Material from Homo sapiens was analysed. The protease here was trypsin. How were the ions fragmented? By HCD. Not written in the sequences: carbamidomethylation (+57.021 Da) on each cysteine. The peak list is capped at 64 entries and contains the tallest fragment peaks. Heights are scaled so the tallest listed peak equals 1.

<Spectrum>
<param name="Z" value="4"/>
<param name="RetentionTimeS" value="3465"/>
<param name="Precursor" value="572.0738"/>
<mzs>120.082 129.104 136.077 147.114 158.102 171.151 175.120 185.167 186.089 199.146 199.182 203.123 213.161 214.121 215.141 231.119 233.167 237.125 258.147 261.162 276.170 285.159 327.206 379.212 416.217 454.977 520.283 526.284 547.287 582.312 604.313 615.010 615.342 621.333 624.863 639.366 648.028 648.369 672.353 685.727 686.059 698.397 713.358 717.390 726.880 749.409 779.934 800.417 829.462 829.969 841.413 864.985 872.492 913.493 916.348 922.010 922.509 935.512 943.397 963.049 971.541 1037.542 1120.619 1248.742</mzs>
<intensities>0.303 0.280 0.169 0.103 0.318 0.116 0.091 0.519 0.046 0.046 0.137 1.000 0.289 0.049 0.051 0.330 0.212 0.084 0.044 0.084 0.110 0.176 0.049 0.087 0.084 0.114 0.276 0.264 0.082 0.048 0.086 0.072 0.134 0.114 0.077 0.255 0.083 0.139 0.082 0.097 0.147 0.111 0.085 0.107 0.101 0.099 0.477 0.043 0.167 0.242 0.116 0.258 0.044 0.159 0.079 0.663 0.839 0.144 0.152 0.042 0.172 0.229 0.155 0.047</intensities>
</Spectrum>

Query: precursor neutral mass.
2284.266 Da. Working: subtract the proton mass 1.00728 from the m/z, then multiply by 4.

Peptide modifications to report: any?
Negative.

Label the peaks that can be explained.
- imm F, 120.08
- y1-H2O+, 129.10
- imm Y, 136.08
- y1+, 147.11
- int VL-CO, 185.17
- int NA, 186.09
- a2+, 203.12
- int VL, 213.16
- int VN, 214.12
- b2+, 231.12
- y2-H2O+, 258.15
- int VNA, 285.16
- int LVN, 327.21
- y4+, 520.28
- y5-NH3+, 604.31
- y15+++, 615.01
- y15+++ isotope, 615.34
- y5+, 621.33
- y10++, 624.86
- y16+++, 648.03
- y16+++ isotope, 648.37
- y17+++, 685.73
- y17+++ isotope, 686.06
- y11++, 698.40
- y12++, 779.93
- y13++, 829.46
- y13++ isotope, 829.97
- y14++, 864.99
- b8-H2O+, 872.49
- y15-NH3++, 913.49
- y15++, 922.01
- y15++ isotope, 922.51
- y7+, 935.51
- y16++, 971.54
- b9+, 1037.54
- y9+, 1120.62
- y10+, 1248.74

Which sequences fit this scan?
MVLVNAVYFKGKWKTPFEK, very high, 99%

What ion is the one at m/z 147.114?
m/z 147.114 is labelled y1+, which refers to the last residue (K), charge 1+.

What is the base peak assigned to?
The peak at m/z 203.123 belongs to a2+, i.e. the first 2 residues (MV), charge 1+, minus CO.